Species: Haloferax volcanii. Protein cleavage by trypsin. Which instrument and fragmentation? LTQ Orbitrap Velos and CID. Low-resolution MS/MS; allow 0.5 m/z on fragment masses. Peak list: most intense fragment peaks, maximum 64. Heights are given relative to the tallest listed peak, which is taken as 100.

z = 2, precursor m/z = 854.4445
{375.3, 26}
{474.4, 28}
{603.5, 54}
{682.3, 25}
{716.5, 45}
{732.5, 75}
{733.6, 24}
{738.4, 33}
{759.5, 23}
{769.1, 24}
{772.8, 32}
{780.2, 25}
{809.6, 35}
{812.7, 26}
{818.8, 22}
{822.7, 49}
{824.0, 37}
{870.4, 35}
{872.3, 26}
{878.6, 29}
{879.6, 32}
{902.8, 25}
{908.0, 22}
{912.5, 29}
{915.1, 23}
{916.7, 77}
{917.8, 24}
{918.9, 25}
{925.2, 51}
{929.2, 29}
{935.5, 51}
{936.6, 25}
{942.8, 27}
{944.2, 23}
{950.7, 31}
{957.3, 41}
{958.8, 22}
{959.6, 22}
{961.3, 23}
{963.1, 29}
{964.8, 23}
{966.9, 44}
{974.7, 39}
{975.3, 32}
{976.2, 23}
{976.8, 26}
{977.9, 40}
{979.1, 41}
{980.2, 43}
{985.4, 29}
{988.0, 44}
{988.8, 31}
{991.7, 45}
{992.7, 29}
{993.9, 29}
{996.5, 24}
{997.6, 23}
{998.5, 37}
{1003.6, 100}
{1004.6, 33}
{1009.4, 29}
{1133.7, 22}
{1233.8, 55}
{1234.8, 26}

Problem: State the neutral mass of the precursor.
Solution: First m/z − 1.00728, then × 2: 1706.874 Da.

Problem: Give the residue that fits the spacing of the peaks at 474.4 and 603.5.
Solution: It works out to 129.1, which fits glutamate (E) (residue mass 129.0).

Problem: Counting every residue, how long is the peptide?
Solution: It has 15 residues.

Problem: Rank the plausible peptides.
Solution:
* LTLFTESALEEVAER 99%

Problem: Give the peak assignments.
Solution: 375.3 y3; 474.4 y4; 603.5 y5; 732.5 y6; 916.7 y8; 1003.6 y9; 1233.8 y11; 976.8 b9; 733.6 y6 iso1; 917.8 y8 iso1; 1004.6 y9 iso1

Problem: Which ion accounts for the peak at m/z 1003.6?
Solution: That peak, m/z 1003.6, is y9: the last 9 residues (SALEEVAER), charge 1+.

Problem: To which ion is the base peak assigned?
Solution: m/z 1003.6: y9, the last 9 residues (SALEEVAER), charge 1+.

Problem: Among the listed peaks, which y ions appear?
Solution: y3, y4, y5, y6, y8, y9 and y11.

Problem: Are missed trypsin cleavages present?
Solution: No, none.